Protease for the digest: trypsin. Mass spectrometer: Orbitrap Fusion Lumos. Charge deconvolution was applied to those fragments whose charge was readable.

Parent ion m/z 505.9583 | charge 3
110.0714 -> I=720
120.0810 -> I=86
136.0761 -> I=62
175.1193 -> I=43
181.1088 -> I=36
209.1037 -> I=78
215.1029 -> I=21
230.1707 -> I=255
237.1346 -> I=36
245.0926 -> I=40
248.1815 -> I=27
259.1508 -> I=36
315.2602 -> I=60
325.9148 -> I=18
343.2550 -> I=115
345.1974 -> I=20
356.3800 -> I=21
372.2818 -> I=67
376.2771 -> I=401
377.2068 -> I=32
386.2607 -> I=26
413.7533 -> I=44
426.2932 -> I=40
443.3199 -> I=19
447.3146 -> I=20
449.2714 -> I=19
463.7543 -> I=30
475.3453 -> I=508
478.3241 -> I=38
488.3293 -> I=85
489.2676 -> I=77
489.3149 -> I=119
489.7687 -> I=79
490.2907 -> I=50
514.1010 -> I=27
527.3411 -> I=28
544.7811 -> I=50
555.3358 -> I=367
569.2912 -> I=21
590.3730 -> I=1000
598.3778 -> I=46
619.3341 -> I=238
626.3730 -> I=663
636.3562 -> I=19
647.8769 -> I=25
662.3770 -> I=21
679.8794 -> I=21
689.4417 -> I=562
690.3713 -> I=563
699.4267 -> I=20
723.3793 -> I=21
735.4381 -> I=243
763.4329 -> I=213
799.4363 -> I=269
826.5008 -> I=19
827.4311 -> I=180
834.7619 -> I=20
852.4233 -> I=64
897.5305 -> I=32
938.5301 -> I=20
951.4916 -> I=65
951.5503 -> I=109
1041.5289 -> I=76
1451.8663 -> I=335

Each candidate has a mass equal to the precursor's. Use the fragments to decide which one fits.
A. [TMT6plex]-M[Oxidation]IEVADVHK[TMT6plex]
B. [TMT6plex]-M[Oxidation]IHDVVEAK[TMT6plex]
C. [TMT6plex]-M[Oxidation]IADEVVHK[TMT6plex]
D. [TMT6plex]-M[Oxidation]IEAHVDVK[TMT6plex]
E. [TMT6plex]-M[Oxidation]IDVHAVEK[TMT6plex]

Choice D, [TMT6plex]-M[Oxidation]IEAHVDVK[TMT6plex]. In terms of matched b and y ions, the counts are 6 for A, 4 for B, 3 for C, 15 for D and 3 for E.

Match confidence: firm
Labelled peaks: 110.0714 -> imm(H); 181.1088 -> AH-CO internal; 209.1037 -> AH internal; 215.1029 -> VD internal; 230.1707 -> cleaved tag; 237.1346 -> HV internal; 376.2771 -> y1; 377.2068 -> b1; 413.7533 -> y5++; 426.2932 -> b2-CH4SO; 449.2714 -> y6++; 463.7543 -> b6++; 475.3453 -> y2; 490.2907 -> b2; 555.3358 -> b3-CH4SO; 590.3730 -> y3; 619.3341 -> b3; 626.3730 -> b4-CH4SO; 662.3770 -> a4; 689.4417 -> y4; 690.3713 -> b4; 763.4329 -> b5-CH4SO; 799.4363 -> a5; 826.5008 -> y5; 827.4311 -> b5; 897.5305 -> y6; 1041.5289 -> b7